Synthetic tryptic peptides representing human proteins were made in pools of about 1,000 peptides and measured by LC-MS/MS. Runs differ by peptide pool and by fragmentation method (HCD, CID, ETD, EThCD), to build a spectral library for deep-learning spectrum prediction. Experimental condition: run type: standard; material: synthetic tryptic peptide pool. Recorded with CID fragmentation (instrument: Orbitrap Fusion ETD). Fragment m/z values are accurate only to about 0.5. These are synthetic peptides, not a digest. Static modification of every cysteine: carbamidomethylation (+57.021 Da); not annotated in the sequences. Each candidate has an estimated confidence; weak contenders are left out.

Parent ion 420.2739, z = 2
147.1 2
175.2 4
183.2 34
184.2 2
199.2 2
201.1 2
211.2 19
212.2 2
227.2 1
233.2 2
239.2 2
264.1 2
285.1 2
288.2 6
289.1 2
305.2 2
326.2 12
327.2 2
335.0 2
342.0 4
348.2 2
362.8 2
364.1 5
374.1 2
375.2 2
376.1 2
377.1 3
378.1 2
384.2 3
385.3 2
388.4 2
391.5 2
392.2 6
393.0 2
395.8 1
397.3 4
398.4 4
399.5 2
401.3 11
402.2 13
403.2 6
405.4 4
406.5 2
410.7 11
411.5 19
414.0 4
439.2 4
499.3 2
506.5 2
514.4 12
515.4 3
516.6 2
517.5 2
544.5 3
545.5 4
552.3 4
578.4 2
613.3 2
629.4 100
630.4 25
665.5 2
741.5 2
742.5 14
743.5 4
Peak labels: y1 at 175.2, y2 at 288.2, y3 at 401.3, y4 at 514.4, y5 at 629.4, y6 at 742.5, b2 at 211.2, b3 at 326.2, b4 at 439.2, b5 at 552.3, b6 at 665.5, y3-NH3 at 384.2, a2 at 183.2, parent-H2O++ at 411.5, y4 isotope at 515.4, y5 isotope at 630.4, y6 isotope at 743.5
Peptide candidates:
1. PIDLLLR - near certain, 99%
PTMs: none
Elemental formula: C39H70N10O10
Calculated monoisotopic mass: 838.5276 Da
Precursor error: +6.7 ppm
Matched intensity: 68%
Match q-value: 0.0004
Termini: one end was not made by the enzyme
Residues the ladder does not order: none